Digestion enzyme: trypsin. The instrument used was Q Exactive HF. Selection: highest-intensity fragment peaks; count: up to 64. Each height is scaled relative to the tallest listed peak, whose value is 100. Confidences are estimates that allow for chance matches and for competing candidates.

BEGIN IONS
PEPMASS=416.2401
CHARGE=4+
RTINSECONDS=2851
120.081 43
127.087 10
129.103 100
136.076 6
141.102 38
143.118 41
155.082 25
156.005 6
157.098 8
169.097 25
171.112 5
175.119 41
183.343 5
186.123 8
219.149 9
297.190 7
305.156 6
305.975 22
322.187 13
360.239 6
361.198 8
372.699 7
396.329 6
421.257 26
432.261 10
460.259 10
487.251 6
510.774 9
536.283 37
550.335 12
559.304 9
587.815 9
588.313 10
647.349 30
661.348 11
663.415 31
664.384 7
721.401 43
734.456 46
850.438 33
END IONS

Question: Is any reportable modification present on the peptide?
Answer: The answer is no.

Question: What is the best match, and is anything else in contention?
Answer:
* IKVFGPGIEGKDVFR, high

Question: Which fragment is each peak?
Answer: 120.08 = Imm-F, 127.09 = int. GP-CO, 143.12 = int. GI-CO, 155.08 = int. GP, 171.11 = int. GI, 175.12 = y1, 186.12 = int. GK, 322.19 = y2, 421.26 = y3, 432.26 = int. KVFG, 510.77 = y9++, 536.28 = y4, 559.30 = y10++, 587.82 = y11++, 588.31 = y11++ iso1, 647.35 = y5-NH3, 661.35 = y12++, 664.38 = y5, 721.40 = y6, 850.44 = y7

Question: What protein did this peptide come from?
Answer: Filamin-B (FLNB, O75369), residues 1231 to 1245.